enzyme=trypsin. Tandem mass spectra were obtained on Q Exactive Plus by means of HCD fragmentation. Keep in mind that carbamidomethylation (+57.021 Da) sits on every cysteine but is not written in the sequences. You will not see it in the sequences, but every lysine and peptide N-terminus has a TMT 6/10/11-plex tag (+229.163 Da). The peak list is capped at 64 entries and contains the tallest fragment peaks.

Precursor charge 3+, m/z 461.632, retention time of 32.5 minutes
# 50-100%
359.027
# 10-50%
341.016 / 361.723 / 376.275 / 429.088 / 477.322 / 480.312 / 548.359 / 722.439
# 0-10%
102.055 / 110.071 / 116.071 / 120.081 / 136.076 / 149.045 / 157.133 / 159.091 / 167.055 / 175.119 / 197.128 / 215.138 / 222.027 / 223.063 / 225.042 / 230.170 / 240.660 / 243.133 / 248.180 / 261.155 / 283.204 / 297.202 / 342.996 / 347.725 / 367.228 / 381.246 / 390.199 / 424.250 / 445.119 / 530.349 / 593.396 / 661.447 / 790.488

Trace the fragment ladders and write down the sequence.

A precursor at m/z 461.632 with charge 3+ means a neutral mass of 1381.874 Da.

In the y series, reading runs from the C-terminus and begins at water plus a proton (19.018):
y1 376.275: +357.257 = K(+229.16)
y2 477.322: +101.047 = T
y3 548.359: +71.037 = A
y4 661.447: +113.088 = L/I
y5 790.488: +129.041 = E
How far from the last y ion to MH+? 592.39 = an unresolved gap

b ions in order from the N-terminus, measured from a proton (1.007):
b1 367.228: +366.221 = H with the terminal +229.16
b2 480.312: +113.084 = L/I
b3 593.396: +113.084 = L/I
b4 722.439: +129.043 = E

Peptide match HLLEIATK; calc. mass 1381.870 Da. The mass differences alone cannot distinguish L from I.

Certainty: 99%
Fragment assignments: imm. E at 102.06, imm. H at 110.07, intact tag at 230.17, b2++ at 240.66, b3++ at 297.20, b4++ at 361.72, b1 at 367.23, y1 at 376.28, y2 at 477.32, b2 at 480.31, y3-H2O at 530.35, y3 at 548.36, b3 at 593.40, y4 at 661.45, b4 at 722.44, y5 at 790.49